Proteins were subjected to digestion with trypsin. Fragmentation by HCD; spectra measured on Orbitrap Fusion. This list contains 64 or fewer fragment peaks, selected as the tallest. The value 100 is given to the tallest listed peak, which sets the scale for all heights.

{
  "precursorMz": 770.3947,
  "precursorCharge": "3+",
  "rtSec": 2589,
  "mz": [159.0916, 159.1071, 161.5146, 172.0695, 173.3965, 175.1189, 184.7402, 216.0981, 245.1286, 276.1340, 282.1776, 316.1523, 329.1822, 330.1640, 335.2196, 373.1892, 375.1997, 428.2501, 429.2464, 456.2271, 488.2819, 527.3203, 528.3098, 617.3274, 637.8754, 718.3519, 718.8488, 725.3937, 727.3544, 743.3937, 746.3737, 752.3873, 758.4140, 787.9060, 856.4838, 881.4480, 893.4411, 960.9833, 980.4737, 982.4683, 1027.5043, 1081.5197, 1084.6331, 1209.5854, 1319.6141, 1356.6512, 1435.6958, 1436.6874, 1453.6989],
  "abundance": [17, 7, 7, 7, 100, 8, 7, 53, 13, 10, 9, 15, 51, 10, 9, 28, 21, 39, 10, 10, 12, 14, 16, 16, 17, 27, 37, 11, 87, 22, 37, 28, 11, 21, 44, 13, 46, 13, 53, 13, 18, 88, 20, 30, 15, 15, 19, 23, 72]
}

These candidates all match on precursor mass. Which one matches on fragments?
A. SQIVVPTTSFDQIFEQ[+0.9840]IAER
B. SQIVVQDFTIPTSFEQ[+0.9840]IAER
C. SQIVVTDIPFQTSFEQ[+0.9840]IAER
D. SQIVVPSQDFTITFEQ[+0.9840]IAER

Final answer: C, SQIVVTDIPFQTSFEQ[+0.9840]IAER. Count the b and y ions that match: 10 for A, 12 for B, 18 for C and 10 for D.

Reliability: 99%
Ion assignments: 1081.5197 = y9+, 727.3544 = y12++, 1453.6989 = y12+, 216.0981 = b2+, 980.4737 = y8+, 329.1822 = b3+, 893.4411 = y7+, 856.4838 = b8+, 428.2501 = b4+, 718.8488 = y12-NH3++, 746.3737 = y6+, 1209.5854 = y10+, 373.1892 = internal-PFQ, 718.3519 = y12-H2O++, 1436.6874 = y12-NH3+, 743.3937 = b7+, 375.1997 = y3+, 1435.6958 = y12-H2O+, 617.3274 = y5+, 316.1523 = internal-VTD, 1356.6512 = y11+, 527.3203 = b5+, 245.1286 = internal-PF, 488.2819 = y4+, 725.3937 = b7-H2O+, 276.1340 = internal-FQ, 175.1189 = y1+